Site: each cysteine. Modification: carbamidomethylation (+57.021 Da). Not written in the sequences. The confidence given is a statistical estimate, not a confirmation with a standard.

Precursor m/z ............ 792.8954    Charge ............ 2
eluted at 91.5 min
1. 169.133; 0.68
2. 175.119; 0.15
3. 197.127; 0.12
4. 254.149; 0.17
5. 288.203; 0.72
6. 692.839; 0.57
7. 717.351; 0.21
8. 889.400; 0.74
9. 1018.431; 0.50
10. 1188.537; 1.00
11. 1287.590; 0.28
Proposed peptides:
* VTPVGLEGDEQGDLR, 0.99
Modifications: none
Intensity explained: 94%
Bonds covered: 7 of 14
Matched peaks:
1. 169.133; 0.68 internal-PV-CO
2. 175.119; 0.15 y1
3. 197.127; 0.12 internal-PV
4. 254.149; 0.17 internal-PVG
5. 288.203; 0.72 y2
6. 692.839; 0.57 y13(2+)
7. 717.351; 0.21 y6
8. 889.400; 0.74 y8
9. 1018.431; 0.50 y9
10. 1188.537; 1.00 y11
11. 1287.590; 0.28 ?

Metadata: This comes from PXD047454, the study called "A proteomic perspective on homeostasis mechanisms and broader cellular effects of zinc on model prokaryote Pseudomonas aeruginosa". The biological material was derived from Pseudomonas aeruginosa PAO1. Protein cleavage by trypsin. The instrument in this experiment was Q Exactive.